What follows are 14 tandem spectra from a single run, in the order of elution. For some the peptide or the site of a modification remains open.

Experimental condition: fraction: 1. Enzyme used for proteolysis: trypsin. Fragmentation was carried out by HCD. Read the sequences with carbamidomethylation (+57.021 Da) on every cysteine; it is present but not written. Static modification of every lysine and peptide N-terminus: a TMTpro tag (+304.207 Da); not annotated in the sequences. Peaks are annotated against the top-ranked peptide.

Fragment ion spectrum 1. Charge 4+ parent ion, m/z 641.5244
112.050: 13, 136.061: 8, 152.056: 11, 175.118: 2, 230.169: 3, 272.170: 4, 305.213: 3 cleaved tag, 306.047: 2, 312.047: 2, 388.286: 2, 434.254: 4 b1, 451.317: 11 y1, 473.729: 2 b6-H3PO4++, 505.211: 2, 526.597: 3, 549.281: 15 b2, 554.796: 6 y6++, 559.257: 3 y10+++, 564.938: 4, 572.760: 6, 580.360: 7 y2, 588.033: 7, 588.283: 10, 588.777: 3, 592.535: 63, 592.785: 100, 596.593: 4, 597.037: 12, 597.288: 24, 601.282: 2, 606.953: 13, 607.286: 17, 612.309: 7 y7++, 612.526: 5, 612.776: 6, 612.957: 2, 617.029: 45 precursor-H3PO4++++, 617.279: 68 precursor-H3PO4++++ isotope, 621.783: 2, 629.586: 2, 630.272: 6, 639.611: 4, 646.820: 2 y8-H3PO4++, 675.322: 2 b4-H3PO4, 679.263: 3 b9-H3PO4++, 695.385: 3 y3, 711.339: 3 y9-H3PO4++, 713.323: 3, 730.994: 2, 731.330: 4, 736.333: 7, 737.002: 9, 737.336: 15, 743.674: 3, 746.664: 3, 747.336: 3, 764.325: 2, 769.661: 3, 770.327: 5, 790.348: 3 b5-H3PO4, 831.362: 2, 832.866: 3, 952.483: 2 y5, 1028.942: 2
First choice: EDGS(ph)DRES(ph)DREQDEK, probability 90%

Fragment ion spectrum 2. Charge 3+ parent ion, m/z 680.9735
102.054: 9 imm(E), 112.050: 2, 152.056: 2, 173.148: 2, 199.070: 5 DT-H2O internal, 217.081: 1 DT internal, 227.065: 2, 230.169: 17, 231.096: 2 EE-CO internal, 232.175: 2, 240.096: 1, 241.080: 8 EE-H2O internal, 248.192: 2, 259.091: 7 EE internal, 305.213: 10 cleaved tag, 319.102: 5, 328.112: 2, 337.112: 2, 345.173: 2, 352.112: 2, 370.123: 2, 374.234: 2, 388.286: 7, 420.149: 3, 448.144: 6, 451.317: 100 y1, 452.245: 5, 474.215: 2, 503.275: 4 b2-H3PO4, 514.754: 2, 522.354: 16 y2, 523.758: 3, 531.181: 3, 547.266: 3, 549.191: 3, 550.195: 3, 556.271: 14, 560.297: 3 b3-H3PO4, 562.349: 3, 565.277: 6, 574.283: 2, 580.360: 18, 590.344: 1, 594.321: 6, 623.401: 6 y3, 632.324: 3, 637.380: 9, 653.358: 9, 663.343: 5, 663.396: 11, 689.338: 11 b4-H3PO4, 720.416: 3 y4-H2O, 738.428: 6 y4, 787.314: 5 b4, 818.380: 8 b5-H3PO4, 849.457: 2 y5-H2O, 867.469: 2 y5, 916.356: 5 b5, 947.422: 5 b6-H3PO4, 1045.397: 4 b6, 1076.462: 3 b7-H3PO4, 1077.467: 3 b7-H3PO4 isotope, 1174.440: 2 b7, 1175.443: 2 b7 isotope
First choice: S(ph)EGEEEEEDTAK, probability 99%

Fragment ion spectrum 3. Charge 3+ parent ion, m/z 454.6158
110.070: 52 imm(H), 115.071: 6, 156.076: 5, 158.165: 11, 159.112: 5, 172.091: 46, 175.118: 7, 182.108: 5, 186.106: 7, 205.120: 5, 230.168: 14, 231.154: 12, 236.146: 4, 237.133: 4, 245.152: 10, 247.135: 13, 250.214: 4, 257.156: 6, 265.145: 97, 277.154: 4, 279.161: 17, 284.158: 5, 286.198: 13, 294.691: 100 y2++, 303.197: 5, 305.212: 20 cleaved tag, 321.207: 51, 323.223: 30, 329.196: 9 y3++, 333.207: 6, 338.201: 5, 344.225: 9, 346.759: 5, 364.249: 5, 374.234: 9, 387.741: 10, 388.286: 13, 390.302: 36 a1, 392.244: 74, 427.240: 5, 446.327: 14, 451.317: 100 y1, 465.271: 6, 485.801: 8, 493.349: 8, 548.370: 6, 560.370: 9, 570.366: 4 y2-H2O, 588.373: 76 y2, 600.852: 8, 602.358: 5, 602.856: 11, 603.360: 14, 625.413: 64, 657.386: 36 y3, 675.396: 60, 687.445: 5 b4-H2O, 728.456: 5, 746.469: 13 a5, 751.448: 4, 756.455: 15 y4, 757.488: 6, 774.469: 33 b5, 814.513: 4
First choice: LTSVS(-h2o)HK, probability 40%; alternatively LTS(-h2o)VSHK, probability 20%; alternatively LT(-h2o)SVSHK, probability 15%
Positional isomers that this scan does not fully resolve.

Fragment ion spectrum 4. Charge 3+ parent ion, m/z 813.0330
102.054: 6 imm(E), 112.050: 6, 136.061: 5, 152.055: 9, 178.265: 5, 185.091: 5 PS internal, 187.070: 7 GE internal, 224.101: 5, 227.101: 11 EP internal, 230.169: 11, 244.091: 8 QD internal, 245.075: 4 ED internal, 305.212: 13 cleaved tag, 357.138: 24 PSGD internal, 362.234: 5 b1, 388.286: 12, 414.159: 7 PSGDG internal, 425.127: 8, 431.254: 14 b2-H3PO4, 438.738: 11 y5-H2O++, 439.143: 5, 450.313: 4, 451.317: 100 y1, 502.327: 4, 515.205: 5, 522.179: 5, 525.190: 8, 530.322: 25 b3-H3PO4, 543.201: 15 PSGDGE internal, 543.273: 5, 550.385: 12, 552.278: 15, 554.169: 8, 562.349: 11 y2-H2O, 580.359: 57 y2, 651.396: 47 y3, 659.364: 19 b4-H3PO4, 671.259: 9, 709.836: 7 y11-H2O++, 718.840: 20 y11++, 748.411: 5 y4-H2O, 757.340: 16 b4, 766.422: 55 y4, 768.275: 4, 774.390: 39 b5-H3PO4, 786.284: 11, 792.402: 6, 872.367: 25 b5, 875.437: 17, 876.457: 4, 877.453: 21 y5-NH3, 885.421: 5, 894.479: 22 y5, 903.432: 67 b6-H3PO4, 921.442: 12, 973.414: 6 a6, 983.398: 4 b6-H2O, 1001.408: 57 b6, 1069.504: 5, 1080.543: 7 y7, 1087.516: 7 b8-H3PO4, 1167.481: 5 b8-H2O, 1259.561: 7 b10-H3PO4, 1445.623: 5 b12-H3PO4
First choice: GS(ph)VEDEPSGDGEQDAEK, probability 99%

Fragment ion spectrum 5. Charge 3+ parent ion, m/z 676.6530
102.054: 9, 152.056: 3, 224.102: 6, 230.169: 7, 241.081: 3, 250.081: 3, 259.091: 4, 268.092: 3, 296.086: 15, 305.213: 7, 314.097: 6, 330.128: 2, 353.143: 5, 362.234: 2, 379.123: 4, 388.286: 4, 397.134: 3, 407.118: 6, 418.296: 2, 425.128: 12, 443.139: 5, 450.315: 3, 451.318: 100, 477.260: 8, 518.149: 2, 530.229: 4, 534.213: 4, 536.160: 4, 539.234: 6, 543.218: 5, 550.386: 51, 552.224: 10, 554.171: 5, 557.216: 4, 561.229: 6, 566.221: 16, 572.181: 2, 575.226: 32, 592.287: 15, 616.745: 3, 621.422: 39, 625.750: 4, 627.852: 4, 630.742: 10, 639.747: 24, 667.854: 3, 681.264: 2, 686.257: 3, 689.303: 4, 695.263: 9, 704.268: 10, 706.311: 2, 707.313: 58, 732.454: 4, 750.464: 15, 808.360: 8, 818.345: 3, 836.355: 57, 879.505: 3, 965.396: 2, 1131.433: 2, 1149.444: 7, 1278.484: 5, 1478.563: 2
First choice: no reliable match

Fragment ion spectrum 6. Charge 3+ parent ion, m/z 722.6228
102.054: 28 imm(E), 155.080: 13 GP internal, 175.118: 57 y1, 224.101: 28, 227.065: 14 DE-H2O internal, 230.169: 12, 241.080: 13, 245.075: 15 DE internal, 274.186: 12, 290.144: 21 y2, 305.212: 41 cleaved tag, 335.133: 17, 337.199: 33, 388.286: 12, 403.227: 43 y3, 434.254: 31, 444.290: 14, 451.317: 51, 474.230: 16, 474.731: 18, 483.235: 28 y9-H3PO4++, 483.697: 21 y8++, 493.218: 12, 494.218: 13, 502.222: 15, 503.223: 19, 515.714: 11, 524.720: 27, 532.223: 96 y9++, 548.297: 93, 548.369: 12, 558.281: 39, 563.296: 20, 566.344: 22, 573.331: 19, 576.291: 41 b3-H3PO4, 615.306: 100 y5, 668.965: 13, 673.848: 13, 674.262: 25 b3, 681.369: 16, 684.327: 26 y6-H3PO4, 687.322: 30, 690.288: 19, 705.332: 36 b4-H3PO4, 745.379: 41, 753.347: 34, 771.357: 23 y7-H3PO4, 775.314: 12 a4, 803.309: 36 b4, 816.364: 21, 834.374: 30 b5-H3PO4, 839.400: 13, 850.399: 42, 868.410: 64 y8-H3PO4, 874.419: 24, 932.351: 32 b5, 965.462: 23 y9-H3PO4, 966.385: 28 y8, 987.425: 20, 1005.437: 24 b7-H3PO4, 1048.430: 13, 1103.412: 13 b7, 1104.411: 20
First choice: SS(ph)DEENGPPSS(ph)PDLDR, probability 65%; alternatively S(ph)SDEENGPPSS(ph)PDLDR, probability 30%
Positional isomers that this scan does not fully resolve.

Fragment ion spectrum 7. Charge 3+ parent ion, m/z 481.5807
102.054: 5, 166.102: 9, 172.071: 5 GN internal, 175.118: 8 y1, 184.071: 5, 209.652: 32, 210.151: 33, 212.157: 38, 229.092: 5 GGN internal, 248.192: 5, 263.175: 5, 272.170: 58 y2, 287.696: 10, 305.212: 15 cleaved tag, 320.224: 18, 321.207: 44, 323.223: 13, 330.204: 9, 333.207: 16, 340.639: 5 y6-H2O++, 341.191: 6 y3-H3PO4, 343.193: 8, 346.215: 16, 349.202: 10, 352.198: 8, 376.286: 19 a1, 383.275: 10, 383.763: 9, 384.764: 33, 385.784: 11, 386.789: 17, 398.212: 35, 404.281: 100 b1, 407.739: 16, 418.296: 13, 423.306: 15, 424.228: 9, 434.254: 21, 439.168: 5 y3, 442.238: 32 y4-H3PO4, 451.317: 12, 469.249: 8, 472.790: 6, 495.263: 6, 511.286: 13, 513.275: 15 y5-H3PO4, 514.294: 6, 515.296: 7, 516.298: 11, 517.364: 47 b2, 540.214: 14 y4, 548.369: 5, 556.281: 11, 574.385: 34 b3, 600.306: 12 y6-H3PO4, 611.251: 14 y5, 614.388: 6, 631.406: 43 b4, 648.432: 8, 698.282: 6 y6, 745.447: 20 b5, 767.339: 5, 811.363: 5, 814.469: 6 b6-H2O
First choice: VLGGNSATS(ph)PR, probability 99%

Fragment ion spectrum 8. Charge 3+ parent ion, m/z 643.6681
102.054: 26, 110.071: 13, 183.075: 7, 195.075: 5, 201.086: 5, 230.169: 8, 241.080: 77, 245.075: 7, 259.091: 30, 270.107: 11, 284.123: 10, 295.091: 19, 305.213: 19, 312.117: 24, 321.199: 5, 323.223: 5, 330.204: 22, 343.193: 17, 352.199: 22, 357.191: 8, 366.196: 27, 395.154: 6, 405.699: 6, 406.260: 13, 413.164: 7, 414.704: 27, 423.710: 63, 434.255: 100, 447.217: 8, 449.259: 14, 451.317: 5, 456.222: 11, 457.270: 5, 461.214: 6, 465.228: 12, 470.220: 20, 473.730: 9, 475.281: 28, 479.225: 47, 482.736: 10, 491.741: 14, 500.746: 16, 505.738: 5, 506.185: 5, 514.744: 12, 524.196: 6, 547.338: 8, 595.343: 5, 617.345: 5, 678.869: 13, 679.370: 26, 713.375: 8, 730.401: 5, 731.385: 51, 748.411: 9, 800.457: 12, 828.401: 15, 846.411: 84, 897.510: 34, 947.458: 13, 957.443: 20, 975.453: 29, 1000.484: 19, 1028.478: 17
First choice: no peptide assigned

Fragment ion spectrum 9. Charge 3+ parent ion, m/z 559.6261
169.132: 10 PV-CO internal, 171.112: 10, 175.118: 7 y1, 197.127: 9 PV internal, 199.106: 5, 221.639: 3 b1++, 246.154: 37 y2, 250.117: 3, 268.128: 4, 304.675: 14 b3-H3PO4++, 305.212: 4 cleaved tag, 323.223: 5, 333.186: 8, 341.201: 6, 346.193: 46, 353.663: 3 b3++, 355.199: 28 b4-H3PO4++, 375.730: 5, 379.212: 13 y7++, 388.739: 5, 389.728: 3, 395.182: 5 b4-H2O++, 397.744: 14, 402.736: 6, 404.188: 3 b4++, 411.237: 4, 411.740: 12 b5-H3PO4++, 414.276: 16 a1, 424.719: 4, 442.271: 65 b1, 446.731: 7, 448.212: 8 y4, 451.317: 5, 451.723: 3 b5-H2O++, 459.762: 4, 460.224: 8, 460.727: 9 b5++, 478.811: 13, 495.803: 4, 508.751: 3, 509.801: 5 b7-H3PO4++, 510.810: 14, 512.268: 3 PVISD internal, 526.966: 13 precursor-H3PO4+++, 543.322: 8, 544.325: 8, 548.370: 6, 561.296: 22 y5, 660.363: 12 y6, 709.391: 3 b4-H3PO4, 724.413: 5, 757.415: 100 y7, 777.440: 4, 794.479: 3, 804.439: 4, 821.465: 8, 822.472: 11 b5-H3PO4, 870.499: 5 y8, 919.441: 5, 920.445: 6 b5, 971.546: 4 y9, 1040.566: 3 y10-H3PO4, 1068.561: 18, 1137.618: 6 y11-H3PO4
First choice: HPS(ph)TLPVISDAR, probability 99%

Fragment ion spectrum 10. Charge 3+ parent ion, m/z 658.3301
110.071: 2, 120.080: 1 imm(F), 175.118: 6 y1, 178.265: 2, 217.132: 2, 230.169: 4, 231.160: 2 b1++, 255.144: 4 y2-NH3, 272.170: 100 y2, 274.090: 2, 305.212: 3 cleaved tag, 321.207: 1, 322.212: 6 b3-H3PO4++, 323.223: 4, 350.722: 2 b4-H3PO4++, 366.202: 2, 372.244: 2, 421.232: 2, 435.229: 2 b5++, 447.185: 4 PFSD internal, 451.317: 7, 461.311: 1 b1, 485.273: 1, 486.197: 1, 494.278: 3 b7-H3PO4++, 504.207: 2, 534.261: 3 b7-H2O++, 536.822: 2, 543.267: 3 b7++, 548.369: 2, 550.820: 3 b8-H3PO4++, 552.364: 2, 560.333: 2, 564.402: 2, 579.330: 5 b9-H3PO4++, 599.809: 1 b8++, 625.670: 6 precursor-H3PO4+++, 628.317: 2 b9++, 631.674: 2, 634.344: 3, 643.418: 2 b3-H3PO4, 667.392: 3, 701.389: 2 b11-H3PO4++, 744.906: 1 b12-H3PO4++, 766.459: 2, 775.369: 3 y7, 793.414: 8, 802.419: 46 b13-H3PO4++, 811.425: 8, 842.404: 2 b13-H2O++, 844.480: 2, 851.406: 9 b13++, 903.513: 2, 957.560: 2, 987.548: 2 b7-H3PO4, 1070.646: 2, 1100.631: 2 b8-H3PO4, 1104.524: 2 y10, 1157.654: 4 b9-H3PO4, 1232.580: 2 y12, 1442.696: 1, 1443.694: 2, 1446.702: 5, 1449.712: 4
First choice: RIS(ph)GASELGPFSDPR, probability 98%

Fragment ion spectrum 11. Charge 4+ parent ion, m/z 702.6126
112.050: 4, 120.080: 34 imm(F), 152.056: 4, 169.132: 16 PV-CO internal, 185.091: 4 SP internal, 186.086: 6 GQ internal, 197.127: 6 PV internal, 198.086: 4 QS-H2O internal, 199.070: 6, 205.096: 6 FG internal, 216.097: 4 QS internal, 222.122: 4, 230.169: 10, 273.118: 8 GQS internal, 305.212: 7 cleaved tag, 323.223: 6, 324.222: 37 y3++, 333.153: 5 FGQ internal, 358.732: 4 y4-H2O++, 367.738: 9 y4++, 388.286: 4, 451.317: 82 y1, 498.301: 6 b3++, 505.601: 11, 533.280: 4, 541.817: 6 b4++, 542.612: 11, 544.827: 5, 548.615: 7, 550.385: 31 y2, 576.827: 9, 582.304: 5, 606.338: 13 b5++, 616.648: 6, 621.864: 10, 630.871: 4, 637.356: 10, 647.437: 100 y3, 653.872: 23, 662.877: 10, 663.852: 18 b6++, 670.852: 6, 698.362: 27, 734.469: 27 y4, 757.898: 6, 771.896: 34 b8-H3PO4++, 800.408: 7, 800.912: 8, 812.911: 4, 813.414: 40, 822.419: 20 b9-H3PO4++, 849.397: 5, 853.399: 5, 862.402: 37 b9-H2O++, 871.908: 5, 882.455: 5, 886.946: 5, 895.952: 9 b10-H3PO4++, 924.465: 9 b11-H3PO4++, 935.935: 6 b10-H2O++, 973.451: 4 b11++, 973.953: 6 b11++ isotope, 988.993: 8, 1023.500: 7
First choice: KEESEDS(ph)FTFGQSPVK, probability 98%

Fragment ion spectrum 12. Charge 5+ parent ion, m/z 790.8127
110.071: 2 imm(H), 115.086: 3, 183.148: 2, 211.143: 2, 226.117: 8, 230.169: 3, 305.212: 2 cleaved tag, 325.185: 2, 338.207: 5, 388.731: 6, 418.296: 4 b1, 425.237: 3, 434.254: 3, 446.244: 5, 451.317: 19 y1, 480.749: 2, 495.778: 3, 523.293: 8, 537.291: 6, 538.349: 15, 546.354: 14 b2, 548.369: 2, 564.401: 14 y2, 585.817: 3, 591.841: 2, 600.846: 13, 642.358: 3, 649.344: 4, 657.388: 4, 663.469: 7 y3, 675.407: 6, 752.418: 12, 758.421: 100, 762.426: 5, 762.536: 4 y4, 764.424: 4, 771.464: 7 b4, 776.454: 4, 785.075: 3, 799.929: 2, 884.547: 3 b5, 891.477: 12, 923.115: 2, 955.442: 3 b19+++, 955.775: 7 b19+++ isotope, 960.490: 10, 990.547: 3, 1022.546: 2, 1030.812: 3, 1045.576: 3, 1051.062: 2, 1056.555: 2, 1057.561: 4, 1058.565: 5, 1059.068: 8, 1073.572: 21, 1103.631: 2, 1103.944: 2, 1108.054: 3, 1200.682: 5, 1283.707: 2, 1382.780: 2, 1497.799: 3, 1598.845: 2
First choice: IQPQLPDEDGNHS(ph)DKEDEQPQVVVLK, probability 65%

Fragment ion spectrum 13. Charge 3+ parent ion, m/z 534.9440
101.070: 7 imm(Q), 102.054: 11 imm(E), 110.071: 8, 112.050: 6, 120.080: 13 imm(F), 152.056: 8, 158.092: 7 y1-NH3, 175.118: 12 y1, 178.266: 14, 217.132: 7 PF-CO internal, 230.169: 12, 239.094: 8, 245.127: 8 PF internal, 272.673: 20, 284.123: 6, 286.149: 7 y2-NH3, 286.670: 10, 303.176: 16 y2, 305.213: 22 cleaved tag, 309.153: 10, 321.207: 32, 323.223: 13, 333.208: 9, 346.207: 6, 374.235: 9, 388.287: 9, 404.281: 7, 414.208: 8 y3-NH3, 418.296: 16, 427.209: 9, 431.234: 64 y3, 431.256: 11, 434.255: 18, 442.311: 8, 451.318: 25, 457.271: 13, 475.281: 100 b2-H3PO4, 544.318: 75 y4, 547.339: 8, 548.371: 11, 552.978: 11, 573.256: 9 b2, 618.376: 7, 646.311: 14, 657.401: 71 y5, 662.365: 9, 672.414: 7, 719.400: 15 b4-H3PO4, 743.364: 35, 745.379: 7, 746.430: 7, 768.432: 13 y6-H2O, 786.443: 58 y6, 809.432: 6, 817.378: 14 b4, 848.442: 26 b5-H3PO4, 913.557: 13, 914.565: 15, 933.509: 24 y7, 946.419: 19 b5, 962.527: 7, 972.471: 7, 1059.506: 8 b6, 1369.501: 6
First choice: S(ph)TPFELIQQR, probability 60%; alternatively ST(ph)PFELIQQR, probability 35%
Positional isomers that this scan does not fully resolve.

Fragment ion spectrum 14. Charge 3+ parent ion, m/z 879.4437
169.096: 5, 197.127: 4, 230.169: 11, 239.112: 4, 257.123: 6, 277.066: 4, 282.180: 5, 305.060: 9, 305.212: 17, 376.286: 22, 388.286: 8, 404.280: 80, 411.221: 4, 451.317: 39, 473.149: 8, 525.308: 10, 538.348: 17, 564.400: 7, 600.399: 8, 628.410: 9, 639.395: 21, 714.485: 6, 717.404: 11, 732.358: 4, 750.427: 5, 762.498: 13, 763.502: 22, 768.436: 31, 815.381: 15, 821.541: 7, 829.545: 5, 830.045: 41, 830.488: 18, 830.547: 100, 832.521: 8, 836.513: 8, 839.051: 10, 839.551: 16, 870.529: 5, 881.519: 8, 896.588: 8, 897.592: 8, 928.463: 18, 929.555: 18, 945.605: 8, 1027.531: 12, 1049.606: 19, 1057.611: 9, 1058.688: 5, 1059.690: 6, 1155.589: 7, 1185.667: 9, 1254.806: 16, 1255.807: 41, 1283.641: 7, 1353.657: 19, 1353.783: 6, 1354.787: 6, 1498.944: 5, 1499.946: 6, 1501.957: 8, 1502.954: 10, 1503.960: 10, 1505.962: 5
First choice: unassigned